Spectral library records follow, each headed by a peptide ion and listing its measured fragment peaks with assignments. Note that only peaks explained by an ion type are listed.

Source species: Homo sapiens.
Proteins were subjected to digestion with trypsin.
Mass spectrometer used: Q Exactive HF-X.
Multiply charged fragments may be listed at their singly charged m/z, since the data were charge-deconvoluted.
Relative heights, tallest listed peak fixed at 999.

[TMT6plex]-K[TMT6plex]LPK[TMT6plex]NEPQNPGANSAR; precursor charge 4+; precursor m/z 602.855
155.082(50) (internal PG),158.093(53) (y1-NH3),175.119(227) (y1),199.108(125) (internal EP-CO),226.119(73) (internal PQ),227.103(84) (internal EP),230.171(332) (whole tag),340.162(92) (internal PQN),
447.232(71) (y4),518.269(156) (y5),559.435(109) (a1),575.291(317) (y6),587.430(133) (b1),655.315(64) (y7-NH3),672.345(999) (y7),672.519(181) (a2),
700.514(245) (b2),786.388(195) (y8),1011.500(118) (y10),1154.827(75) (b4),1240.874(79) (a5),1268.869(278) (b5),1369.918(666) (a6),1397.912(968) (b6),
1494.966(457) (b7),1595.030(568) (a8),1623.025(618) (b8),1709.074(145) (a9),1720.045(156) (b9-NH3),1737.068(640) (b9),1874.116(76) (b11-NH3)
Posterior probability: 99%

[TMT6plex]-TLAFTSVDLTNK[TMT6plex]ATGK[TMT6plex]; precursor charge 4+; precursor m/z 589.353
120.081(605) (Imm-F),159.113(104) (internal SV-CO),187.108(51) (internal SV),230.171(858) (whole tag),302.136(78) (internal SVD),331.219(149) (b1),376.277(326) (y1),416.308(47) (a2),
433.299(260) (y2),444.303(312) (b2),472.310(51) (internal NK[TMT6plex]),481.825(52) (y5 2+),487.346(57) (a3),515.341(999) (b3),534.346(235) (y3),573.358(88) (internal TNK[TMT6plex]),
605.384(236) (y4),634.415(86) (a4),644.395(44) (b4-H2O),662.410(471) (b4),745.447(149) (b5-H2O),763.458(215) (b5),832.480(341) (b6-H2O),850.489(53) (b6),
1064.586(156) (b8),1076.686(311) (y6),1273.802(62) (y8-NH3),1388.831(93) (y9-NH3)
Posterior probability: 99%

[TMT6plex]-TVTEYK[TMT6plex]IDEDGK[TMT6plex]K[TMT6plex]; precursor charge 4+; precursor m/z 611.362
230.171(250) (whole tag),303.224(20) (a1),331.219(53) (b1),376.277(42) (y1),402.292(14) (a2),430.288(36) (b2),531.335(20) (b3),660.379(48) (b4),
704.910(55) (b8 2+),790.557(295) (y3),823.443(20) (b5),905.584(29) (y4),1034.627(129) (y5),1149.655(49) (y6),1152.707(18) (a6),1180.700(52) (b6),
1262.740(44) (y7),1293.785(13) (b7),1652.882(110) (b10),1783.064(55) (y9),2013.153(47) (y11),2442.433(999) (prec)
Posterior probability: 99%

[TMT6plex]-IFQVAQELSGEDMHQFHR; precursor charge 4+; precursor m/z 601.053
101.071(161) (Imm-Q),102.055(125) (Imm-E),104.053(73) (Imm-M),110.072(620) (Imm-H),120.081(999) (Imm-F),158.093(77) (y1-NH3),175.119(621) (y1),200.104(88) (internal AQ),
201.124(105) (internal LS),230.171(917) (whole tag),258.109(82) (internal QE),312.179(123) (y2),315.260(131) (a1),329.146(81) (internal AQE),343.255(386) (b1),459.248(141) (y3),
490.324(351) (b2),587.307(190) (y4),590.387(80) (a3),618.383(837) (b3),717.452(245) (b4),724.366(202) (y5),788.489(119) (b5),855.406(147) (y6),
970.434(94) (y7),1156.496(137) (y9),1243.530(236) (y10)
Posterior probability: 99%

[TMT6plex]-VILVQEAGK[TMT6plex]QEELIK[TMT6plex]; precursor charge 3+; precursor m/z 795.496
101.071(71) (Imm-Q),102.055(79) (Imm-E),230.171(999) (whole tag),301.245(213) (a1),329.240(401) (b1),376.277(433) (y1),414.328(42) (a2),442.324(352) (b2),
489.361(94) (y2),555.408(225) (b3),602.445(71) (y3),654.477(130) (b4),731.489(53) (y4),782.536(52) (b5),860.532(46) (y5),911.580(54) (b6),
1396.896(49) (b9),1402.873(69) (y8),1473.911(83) (y9),1602.950(42) (y10),1654.000(32) (b11),1713.991(48) (y11-NH3),1731.011(78) (y11),1783.042(85) (b12),
1830.080(97) (y12),1896.125(62) (b13),1943.165(96) (y13),2009.212(34) (b14),2056.250(115) (y14),2384.482(959) (prec)
Posterior probability: 99%